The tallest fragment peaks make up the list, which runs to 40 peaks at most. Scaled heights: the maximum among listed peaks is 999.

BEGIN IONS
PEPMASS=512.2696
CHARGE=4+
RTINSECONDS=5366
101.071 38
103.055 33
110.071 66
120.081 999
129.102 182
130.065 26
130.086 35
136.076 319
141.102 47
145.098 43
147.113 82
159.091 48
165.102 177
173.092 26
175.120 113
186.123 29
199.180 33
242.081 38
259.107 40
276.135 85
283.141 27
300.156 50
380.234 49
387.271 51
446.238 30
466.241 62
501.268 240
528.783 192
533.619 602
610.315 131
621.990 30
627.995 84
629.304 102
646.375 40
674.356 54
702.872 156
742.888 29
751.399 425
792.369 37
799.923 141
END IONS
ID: FQTAPPGKYPN(-17.03)GFRDVLR, probability 65%; or anything else, probability 35%
Peak assignments: 101.07 -> imm. Q, 120.08 -> imm. F, 136.08 -> imm. Y, 145.10 -> internal-TA-CO, 173.09 -> internal-TA, 175.12 -> y1, 186.12 -> internal-GK, 259.11 -> b2-NH3, 276.14 -> b2, 387.27 -> y3, 446.24 -> internal-PGKY, 501.27 -> y13³⁺, 528.78 -> y9²⁺, 533.62 -> y14³⁺, 610.32 -> y10²⁺, 674.36 -> y11²⁺, 702.87 -> y12²⁺, 742.89 -> y13-NH3²⁺, 751.40 -> y13²⁺, 799.92 -> y14²⁺

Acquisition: The sample was taken from Mus musculus. Conditions of this sample: genotype: wild type; material: heart; extract: integral membrane fraction (carbonate-extracted); time: adult. The enzyme used for digestion was trypsin.